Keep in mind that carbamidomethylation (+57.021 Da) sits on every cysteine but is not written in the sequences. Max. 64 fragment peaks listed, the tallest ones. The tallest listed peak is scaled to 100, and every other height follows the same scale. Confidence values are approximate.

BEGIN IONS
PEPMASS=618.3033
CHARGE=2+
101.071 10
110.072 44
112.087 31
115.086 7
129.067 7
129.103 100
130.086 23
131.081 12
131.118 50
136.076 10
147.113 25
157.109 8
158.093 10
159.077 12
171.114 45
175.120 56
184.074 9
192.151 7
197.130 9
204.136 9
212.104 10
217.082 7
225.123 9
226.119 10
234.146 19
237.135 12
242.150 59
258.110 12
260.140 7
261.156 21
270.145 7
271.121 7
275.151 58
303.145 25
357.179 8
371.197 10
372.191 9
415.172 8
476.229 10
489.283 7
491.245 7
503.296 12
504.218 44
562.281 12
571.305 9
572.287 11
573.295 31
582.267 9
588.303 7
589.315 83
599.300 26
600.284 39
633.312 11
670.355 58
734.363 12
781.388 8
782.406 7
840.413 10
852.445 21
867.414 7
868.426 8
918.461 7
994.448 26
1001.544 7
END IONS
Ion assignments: y1 at 147.11 | y2 at 234.15 | y4 at 491.25 | y5 at 562.28 | y6 at 633.31 | y7 at 734.36 | y9 at 994.45 | b2 at 242.15 | b3 at 371.20 | y1-H2O at 129.10 | y1-NH3 at 130.09 | b2-NH3 at 225.12 | imm(Q) at 101.07
Candidates:
1. LQEMTAAQESK [confident]
Calculated mass: 1234.5864 Da; Mass error: +4.6 ppm; Explained intensity: 25%; Bond coverage: 8 of 10; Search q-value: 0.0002

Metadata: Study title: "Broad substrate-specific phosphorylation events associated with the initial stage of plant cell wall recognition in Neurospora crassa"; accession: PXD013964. The biological source of the sample is Neurospora crassa. Conditions of this sample: strain: FGSC 2489; genotype: wild type; medium: Vogel's salts, pre-grown on 2% sucrose; treatment: cellobiose; dose: 0.5%; time: 2 minute. For digestion, trypsin was used. Data were collected on Q Exactive.